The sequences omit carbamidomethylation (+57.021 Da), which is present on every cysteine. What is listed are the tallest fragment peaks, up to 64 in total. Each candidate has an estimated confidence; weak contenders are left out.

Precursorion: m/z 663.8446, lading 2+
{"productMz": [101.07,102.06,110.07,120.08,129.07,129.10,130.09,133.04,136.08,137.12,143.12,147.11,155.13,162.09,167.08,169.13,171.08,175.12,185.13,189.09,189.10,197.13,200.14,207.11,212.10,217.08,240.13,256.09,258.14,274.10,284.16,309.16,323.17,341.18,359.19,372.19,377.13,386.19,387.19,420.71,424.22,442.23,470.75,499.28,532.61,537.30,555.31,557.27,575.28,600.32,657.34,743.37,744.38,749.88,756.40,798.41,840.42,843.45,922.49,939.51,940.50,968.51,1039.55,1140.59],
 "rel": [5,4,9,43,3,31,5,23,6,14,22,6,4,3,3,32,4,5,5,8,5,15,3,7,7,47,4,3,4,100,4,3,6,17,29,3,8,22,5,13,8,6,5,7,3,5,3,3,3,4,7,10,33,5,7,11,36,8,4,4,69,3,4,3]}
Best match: TDGIPVSGTICAK[+8.0142] [firm]
Mass error: +0.4 ppm; Matched intensity: 59%; From protein: Tigger transposable element-derived protein 2 (TIGD2, Q4W5G0); Position in protein: 92-104; Species: Homo sapiens; Observed mass: 1325.675 Da; Order not fixed by the main ion series: T1-D2, C11-A12
Ion assignments: imm(C(cam)) (133.04); y1-H2O (137.12); y1 (155.13); int(PV-CO) (169.13); a2 (189.09); int(PV) (197.13); b2 (217.08); b3-H2O (256.09); b3 (274.10); int(PVS) (284.16); int(PVSG) (341.18); a4 (359.19); y3 (386.19); b4 (387.19); int(PVSGT) (442.23); y9^2 (470.75); y4 (499.28); int(PVSGTI) (555.31); y5 (600.32); y6 (657.34); y7 (744.38); y8 (843.45); y9-H2O (922.49); y9 (940.50)

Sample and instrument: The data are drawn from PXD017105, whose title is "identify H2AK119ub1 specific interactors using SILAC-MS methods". The biological material was derived from Homo sapiens. Experimental condition: strain: HEK293T; material: nuclear extract pull-down; extract: mononucleosome pull-down, in-gel digest; bait: H2AK119ub1 mononucleosome and unmodified H2A mononucleosome mixed. Proteolysis was carried out with trypsin. Instrument: Q Exactive (fragmentation by HCD).